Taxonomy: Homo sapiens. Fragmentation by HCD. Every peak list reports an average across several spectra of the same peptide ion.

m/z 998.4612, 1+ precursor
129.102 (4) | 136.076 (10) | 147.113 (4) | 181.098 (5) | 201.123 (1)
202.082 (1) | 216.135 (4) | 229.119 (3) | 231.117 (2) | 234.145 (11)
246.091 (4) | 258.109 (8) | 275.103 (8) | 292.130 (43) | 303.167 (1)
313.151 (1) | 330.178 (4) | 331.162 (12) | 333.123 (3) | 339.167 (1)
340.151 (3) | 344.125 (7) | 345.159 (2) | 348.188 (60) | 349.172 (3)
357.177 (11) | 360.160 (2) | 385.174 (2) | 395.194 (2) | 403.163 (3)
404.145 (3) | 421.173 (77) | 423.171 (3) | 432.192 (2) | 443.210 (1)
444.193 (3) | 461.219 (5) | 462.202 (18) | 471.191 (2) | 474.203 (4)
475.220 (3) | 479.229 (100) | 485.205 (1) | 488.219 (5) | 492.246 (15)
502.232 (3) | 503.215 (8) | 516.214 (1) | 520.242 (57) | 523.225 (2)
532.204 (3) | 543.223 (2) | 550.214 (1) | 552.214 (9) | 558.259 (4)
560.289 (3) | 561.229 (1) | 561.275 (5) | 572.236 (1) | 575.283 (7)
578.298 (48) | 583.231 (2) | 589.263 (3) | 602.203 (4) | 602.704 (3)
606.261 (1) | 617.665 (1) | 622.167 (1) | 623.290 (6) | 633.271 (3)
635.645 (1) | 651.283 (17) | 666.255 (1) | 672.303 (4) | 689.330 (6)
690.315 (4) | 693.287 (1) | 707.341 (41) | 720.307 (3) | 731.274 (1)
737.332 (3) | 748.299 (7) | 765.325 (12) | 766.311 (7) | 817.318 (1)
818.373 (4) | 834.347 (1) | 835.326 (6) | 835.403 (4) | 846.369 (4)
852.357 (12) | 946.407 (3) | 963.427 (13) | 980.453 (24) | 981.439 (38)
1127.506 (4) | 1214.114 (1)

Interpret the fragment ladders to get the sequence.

At charge 1+, a precursor m/z of 998.4612 gives a neutral mass of 997.454 Da.

y ions: C-terminus first, starting mass water plus a proton (19.018):
y1 147.113: +128.095 = K
y2 234.145: +87.032 = S
y3 348.188: +114.043 = N
y4 479.229: +131.041 = M
y5 578.298: +99.069 = V
y6 707.341: +129.043 = E
y7 835.403: +128.062 = Q
End of the y ladder to MH+: 163.06 = Y

We read the b series from the N-terminus, starting from a proton (1.007):
b2 292.130: +291.123 = a gap consistent with Q + Y
b3 421.173: +129.043 = E
b4 520.242: +99.069 = V
b5 651.283: +131.041 = M
b6 765.325: +114.042 = N
b7 852.357: +87.032 = S
Taking water and the last b ion from MH+ leaves 128.09 = K

The assignment is YQEVMNSK, and calculation gives its mass as 997.454 Da.

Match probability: 99%
Ion assignments:
y1 147.113
y2 234.145
y3 348.188
y4 479.229
y5 578.298
y6 707.341
y7 835.403
b2 292.130
b3 421.173
b4 520.242
b5 651.283
b6 765.325
b7 852.357
y1-H2O 129.102
y2-H2O 216.135
y3-H2O 330.178
y4-H2O 461.219
y4-NH3 462.202
y5-H2O 560.289
y5-NH3 561.275
y6-H2O 689.330
y6-NH3 690.315
y7-NH3 818.373
b4-H2O 502.232
b4-NH3 503.215
b5-H2O 633.271
b6-NH3 748.299
b7-H2O 834.347
b7-NH3 835.326
a4 492.246
a5 623.290
a6 737.332
p-H2O 980.453
p-NH3 981.439
internal EV-CO 201.123
internal NS 202.082
internal EV 229.119
internal VM 231.117
internal MN 246.091
internal QE 258.109
internal MNS 333.123
internal QEV-H2O 339.167
internal VMN 345.159
internal QEV 357.177
internal EVM 360.160
internal VMNS 432.192
internal EVMN 474.203
internal QEVM 488.219
imm. Y 136.076